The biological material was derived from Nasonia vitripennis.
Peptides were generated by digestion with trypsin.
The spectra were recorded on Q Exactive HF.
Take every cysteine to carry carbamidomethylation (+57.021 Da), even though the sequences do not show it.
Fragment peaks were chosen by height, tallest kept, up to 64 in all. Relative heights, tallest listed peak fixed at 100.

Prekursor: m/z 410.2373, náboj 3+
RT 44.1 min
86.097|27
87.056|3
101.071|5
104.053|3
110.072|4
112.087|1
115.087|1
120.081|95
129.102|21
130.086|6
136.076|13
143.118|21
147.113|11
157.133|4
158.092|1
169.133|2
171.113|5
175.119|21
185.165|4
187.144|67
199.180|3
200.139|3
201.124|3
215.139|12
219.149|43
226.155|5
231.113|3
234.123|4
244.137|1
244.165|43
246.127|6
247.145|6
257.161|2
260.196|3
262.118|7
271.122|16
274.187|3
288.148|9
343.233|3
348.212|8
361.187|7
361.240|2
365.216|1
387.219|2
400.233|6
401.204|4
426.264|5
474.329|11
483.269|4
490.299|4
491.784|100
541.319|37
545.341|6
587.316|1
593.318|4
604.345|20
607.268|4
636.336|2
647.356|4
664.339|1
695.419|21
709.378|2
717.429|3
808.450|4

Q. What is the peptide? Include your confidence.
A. FVMRPPQVVR
Probability: 99%

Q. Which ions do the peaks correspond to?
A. 101.07 Q immonium; 104.05 M immonium; 112.09 R-NH3 immonium; 120.08 F immonium; 158.09 y1-NH3; 175.12 y1; 219.15 a2; 247.15 b2; 257.16 y2-NH3; 274.19 y2; 288.15 MR internal; 348.21 y6 2+; 387.22 VMR internal; 426.26 y7 2+; 483.27 y8-NH3 2+; 491.78 y8 2+; 541.32 y9 2+; 695.42 y6

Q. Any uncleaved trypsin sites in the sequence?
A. Missed cleavages: none.

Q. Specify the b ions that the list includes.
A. b2.

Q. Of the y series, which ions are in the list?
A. y1, y2, y6, y7, y8 and y9.

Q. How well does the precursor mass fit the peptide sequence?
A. Calculation gives m/z 410.2376, hence an error of -0.8 ppm.